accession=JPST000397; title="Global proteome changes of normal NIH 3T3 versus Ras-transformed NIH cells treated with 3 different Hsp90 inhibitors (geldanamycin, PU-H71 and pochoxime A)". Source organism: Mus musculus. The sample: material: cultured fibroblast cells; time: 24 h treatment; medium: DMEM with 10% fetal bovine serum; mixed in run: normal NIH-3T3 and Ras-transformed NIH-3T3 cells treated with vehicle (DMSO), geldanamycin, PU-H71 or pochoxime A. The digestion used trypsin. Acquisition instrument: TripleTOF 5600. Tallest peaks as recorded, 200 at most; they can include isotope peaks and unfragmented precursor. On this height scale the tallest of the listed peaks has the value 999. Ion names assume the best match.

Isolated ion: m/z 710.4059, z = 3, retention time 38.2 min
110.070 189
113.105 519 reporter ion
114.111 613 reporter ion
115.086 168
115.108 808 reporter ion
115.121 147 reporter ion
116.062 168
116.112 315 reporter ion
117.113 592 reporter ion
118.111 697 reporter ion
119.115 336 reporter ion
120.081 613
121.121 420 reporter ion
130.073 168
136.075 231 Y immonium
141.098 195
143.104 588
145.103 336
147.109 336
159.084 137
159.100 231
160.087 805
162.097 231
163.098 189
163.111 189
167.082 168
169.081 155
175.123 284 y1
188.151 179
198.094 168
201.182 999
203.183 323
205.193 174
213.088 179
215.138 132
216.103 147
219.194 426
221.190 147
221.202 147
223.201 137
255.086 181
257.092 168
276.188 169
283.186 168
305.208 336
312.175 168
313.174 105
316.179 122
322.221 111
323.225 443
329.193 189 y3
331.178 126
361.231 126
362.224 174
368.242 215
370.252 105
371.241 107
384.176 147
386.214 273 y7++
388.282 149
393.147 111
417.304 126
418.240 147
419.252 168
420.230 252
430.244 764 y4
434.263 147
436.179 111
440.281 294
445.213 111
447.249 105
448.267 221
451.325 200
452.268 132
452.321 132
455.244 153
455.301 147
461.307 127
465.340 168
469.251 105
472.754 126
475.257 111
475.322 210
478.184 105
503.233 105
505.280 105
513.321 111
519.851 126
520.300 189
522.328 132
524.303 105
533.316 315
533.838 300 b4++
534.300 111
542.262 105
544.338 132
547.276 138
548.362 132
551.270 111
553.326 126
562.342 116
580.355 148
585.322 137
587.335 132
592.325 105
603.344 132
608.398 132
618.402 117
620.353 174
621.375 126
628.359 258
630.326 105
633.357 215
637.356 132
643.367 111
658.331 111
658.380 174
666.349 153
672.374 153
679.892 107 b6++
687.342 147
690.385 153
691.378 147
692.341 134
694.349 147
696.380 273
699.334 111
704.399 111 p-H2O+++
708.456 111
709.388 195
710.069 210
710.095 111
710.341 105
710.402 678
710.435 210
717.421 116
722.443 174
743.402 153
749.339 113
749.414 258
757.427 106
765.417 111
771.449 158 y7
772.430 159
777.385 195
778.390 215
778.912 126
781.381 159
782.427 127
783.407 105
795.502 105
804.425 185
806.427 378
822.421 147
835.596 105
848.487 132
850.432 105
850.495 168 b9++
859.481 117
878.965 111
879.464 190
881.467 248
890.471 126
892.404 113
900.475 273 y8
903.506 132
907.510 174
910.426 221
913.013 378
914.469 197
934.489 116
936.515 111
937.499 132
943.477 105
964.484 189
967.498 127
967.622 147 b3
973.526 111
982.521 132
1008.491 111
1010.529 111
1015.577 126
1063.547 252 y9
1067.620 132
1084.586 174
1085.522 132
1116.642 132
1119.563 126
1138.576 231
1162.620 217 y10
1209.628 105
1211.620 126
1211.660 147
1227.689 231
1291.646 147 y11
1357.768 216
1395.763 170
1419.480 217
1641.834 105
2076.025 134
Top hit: (itraq8)-TK(itraq8)EVYELLDTPGR [0.90]
Elemental formula: C81[13C]14H157N23[15N]2O29
Explained intensity: 21%
Bonds covered: 8 of 12
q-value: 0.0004
Taxon: Mus musculus
Neutral mass: 2128.196 Da
Order taken from the database: T1-K2, L7-D9, P11-G12